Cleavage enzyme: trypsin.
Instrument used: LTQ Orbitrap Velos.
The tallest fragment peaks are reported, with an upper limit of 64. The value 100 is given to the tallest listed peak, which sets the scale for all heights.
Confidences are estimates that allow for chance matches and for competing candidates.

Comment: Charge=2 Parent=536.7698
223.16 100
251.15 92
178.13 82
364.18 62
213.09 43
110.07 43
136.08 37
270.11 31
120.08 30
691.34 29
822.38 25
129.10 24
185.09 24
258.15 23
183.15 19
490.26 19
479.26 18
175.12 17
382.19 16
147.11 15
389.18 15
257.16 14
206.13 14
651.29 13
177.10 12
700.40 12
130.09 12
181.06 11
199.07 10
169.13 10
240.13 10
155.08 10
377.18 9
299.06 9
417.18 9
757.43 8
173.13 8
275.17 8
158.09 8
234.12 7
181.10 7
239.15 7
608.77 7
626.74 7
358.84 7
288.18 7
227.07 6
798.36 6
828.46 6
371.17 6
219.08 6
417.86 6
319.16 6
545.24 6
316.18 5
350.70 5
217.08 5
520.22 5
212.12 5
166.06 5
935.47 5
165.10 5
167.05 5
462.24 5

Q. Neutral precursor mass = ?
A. 1071.525 Da, calculated as (m/z − 1.00728) × 2.

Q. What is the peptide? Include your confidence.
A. HLMPDGFQK
How sure: very high, 99%

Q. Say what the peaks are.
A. a(2) at 223.16, b(2) at 251.15, b(3)-H2O at 364.18, int PD at 213.09, Imm-H at 110.07, int PDG at 270.11, Imm-F at 120.08, y(6) at 691.34, y(7) at 822.38, y(1)-H2O at 129.10, int PD-CO at 185.09, y(2)-NH3 at 258.15, y(4) at 479.26, b(3) at 382.19, y(1) at 147.11, y(2)-H2O at 257.16, b(6) at 651.29, y(1)-NH3 at 130.09, y(4)^2 at 240.13, int PDGF at 417.18, y(2) at 275.17, b(7) at 798.36, int PDGFQ at 545.24, y(8) at 935.47, y(4)-NH3 at 462.24

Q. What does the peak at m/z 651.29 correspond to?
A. mz=651.29; ion=b(6); description=the first 6 residues (HLMPDG), charge 1+

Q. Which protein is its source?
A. 60S ribosomal protein L32 (MGAL_10B075356, A0A8B6HBC0), residues 67 to 75.